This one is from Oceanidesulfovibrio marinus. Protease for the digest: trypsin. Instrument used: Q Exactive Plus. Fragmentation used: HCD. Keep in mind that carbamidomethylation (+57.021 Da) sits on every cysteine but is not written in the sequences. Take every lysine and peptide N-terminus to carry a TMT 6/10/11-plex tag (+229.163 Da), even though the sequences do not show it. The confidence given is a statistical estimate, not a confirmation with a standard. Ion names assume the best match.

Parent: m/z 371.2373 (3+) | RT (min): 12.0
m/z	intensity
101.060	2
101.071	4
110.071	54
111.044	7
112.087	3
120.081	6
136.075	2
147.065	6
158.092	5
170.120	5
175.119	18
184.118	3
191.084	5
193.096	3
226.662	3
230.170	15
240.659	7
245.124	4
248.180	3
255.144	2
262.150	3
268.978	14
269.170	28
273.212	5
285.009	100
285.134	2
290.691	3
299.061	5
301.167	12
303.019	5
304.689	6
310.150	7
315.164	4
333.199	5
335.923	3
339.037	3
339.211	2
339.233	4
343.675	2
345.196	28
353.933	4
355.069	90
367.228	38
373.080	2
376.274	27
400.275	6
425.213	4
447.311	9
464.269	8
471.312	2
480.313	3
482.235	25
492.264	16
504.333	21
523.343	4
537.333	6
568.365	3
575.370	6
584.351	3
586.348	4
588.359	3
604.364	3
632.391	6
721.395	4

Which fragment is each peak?
376.274: y1+ +K, 447.311: y2+ +A, 504.333: y3+ +G, 575.370: y4+ +A, 632.391: y5+ +G, 367.228: b1+ +H, 184.118: b1++, 480.313: b2+ +L, 240.659: b2++, 537.333: b3+ +G, 269.170: b3++, 304.689: b4++ +A, 333.199: b5++ +G, 339.233: a1+, 110.071: immonium H, 230.170: tag ion

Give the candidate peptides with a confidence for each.
HLGAGAK
Certainty: 99%

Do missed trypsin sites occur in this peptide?
The peptide contains none.

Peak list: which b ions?
b1, b2, b3, b4 and b5.

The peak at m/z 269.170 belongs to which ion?
m/z 269.170 = b3++; the first 3 residues (HLG), charge 2+.

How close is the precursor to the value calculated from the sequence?
Since the calculated m/z is 371.2378, the error works out to -1.3 ppm.